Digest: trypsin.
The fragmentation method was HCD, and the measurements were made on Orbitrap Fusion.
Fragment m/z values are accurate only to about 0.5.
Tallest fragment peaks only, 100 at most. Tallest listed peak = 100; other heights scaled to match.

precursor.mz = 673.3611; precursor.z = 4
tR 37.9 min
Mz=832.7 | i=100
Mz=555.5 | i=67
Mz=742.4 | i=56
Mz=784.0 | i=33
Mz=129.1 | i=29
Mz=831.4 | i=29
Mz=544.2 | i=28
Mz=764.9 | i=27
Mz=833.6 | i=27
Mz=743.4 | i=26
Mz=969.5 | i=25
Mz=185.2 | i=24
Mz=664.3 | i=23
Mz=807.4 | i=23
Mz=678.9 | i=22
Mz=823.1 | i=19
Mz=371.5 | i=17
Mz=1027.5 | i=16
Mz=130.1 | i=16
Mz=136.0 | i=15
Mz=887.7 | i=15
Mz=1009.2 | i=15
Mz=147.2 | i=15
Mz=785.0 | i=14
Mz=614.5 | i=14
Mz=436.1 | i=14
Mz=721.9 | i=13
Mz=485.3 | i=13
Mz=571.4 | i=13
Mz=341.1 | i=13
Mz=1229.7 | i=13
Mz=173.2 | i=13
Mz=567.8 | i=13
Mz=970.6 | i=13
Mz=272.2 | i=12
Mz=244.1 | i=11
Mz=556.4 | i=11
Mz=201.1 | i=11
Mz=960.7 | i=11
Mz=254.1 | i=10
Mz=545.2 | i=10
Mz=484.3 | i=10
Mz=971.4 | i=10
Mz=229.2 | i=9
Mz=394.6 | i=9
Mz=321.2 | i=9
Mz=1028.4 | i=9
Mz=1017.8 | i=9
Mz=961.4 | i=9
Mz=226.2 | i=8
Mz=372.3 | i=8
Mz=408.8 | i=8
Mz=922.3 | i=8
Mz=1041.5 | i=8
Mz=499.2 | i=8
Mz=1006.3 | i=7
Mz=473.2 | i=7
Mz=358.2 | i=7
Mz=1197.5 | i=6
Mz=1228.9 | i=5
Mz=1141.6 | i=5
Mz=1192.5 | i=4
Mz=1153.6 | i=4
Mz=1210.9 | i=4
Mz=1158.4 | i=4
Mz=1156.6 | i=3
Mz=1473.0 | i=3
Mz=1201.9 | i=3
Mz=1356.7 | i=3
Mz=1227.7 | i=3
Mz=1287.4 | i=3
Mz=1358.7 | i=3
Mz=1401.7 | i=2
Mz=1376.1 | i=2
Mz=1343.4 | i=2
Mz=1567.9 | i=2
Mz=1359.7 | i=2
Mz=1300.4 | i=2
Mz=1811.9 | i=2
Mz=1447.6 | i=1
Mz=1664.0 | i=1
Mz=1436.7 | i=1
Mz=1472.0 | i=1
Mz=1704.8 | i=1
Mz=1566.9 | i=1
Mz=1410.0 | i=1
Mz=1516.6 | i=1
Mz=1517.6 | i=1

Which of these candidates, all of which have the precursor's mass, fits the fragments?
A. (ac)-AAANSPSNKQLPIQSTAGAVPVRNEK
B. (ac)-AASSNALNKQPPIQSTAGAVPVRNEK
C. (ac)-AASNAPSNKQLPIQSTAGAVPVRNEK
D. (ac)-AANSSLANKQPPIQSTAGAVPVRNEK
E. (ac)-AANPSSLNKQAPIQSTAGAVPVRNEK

B, that is, (ac)-AASSNALNKQPPIQSTAGAVPVRNEK. Matches (b and y ions) = 14 for A, 24 for B, 17 for C, 22 for D and 14 for E.

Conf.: 99%
Explained peaks: y_1-H2O = 129.1, y_1 = 147.2, b_2 = 185.2, a_3 = 244.1, b_3-H2O = 254.1, b_3 = 272.2, b_4-H2O = 341.1, b_5 = 473.2, y_9^2+ = 485.3, b_6 = 544.2, b_6 M+1 = 545.2, y_16^3+ = 555.5, y_11^2+ = 571.4, y_13^2+ or y_19^3+ = 678.9, y_6 = 742.4, y_6 M+1 = 743.4, y_15^2+ = 784.0, y_23^3+ = 807.4, y_16^2+ = 832.7, y_17-H2O^2+ = 887.7, y_18^2+ = 960.7, y_9 = 969.5, y_9 M+1 = 970.6, y_19^2+ = 1017.8, b_10 = 1027.5, b_10 M+1 = 1028.4, y_11 = 1141.6, y_13 = 1356.7, y_15 = 1566.9, y_16 = 1664.0